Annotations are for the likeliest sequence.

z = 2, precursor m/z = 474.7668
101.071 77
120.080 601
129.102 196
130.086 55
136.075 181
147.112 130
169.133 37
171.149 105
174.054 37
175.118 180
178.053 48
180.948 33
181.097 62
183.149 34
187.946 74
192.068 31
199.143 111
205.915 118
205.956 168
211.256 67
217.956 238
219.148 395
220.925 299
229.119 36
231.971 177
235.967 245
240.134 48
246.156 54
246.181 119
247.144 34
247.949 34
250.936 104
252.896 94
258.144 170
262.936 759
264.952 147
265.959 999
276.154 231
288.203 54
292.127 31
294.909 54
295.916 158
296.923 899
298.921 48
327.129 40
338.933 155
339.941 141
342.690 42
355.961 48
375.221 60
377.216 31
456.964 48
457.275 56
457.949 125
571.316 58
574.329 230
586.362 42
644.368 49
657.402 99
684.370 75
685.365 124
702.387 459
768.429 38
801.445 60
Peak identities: y1 (175.118), y2 (246.156), y5 (574.329), y6 (702.387), b2 (247.144), y6-H2O (684.370), y6-H2O^2 (342.690), b6-H2O (685.365), a2 (219.148), Q immonium (101.071), F immonium (120.080)
Best hit: FVQTNLAR
Est. probability: 95%
Molecular formula: C42H69N13O12 | Calculated monoisotopic mass: 947.5189 Da | Mass error: +0.2 ppm | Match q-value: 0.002

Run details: Digestion: trypsin. Spectra were acquired on Q Exactive HF.